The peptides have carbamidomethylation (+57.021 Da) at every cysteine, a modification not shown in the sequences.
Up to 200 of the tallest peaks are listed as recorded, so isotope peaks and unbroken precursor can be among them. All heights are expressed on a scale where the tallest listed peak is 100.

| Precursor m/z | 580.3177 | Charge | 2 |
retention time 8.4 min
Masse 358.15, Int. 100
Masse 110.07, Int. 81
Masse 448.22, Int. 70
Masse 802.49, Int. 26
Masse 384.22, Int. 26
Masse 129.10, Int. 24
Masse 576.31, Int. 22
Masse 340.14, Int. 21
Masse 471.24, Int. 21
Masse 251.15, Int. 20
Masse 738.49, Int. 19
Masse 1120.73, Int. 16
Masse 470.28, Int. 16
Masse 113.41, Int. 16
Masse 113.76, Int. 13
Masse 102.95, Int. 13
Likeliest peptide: GYHLLKPM(+15.99)GK (0.99)
PTMs: oxidation on M8; Chemical formula: C53H86N14O13S; Calculated monoisotopic mass: 1158.6220 Da; Mass error: -1.0 ppm; Protein: Synaptic vesicle membrane protein VAT-1 homolog (Vat1, Q62465); Organism: Mus musculus; Order not shown by the fragments: G1-Y2, P7-K10
Identified fragments: 110.07 -> imm. H, 129.10 -> y1-H2O, 251.15 -> int HL, 340.14 -> b3-H2O, 358.15 -> b3, 384.22 -> y4-CH4SO, 448.22 -> y4, 470.28 -> y8^2, 471.24 -> b4, 576.31 -> y5, 738.49 -> y7-CH4SO, 802.49 -> y7

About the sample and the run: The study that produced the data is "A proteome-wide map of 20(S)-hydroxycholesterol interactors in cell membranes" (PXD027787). organism=Mus musculus. Sample conditions: strain: NIH3T3; material: cell lysate; extract: biotinylated 20(S)-hydroxycholesterol probe pulldown. Digest: trypsin. The data were collected using HCD fragmentation.